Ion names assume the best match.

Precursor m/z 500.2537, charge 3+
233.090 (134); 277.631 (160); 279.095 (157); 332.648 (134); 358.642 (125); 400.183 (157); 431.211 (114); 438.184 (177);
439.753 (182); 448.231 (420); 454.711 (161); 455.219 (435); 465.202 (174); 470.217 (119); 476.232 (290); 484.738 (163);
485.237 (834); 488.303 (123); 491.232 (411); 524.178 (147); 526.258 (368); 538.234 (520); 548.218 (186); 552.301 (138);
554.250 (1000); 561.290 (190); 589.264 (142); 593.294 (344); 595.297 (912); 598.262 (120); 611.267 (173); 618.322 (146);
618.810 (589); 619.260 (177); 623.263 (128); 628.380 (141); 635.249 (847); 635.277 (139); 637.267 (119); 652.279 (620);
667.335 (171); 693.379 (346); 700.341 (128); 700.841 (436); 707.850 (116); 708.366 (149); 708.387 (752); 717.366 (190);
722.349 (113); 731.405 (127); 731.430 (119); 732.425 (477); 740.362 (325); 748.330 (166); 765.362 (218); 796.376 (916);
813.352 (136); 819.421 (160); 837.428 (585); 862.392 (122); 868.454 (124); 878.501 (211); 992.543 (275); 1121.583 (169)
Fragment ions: 439.75 is y7 2+ | 488.30 is y4 | 554.25 is b9-NH3 2+ | 561.29 is y9 2+ | 618.81 is y10 2+ | 700.34 is y11 2+ | 731.43 is y6 | 878.50 is y7 | 992.54 is y8 | 1121.58 is y9
Best candidate: VYDENFDKLIDK (firm, 99%)
Chemical formula: C68H103N15O23; Calculated monoisotopic mass: 1497.7351 Da; Explained intensity: 16%; Cleavages seen: 7 of 11; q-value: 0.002; Measured neutral mass: 1497.739 Da

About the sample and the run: Organism of origin: Adineta vaga. Conditions of this sample: material: whole animal soluble protein extract. Digestion protease: trypsin. The data come from timsTOF Pro.